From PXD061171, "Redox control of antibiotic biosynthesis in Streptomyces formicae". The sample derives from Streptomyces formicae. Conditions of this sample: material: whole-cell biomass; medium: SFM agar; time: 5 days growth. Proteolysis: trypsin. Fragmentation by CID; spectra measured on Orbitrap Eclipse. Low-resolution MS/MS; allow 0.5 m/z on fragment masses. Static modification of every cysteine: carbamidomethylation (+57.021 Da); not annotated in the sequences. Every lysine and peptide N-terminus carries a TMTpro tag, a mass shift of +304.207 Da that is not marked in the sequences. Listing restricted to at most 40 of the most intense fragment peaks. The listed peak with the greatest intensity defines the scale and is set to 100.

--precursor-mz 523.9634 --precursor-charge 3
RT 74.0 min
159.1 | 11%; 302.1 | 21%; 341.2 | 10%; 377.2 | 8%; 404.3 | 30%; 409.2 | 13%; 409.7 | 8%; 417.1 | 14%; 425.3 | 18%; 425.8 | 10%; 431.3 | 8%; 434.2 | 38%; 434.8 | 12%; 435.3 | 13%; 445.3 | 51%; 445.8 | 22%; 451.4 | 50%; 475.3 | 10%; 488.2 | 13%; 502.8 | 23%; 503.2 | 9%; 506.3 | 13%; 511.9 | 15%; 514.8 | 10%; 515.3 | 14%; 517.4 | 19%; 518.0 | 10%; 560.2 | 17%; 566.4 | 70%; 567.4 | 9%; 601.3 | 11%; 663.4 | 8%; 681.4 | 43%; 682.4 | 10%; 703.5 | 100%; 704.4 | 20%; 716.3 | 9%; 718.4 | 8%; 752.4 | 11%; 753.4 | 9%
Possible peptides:
1. VIGEWDDK, probability 0.99
Explained intensity: 62%
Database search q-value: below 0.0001
From protein: Lipoprotein (KY5_3470c, A0A291QAA1)
Species: Streptomyces formicae
Measured neutral mass: 1568.868 Da
Ions assigned: 703.5 = b4, 566.4 = y2, 445.3 = b5++, 451.4 = y1, 681.4 = y3, 434.2 = y4++, 404.3 = b1, 502.8 = b6++, 704.4 = b4 13C, 517.4 = b2, 159.1 = imm W, 341.2 = y3++, 682.4 = y3 13C, 518.0 = parent-H2O+++, 567.4 = y2 13C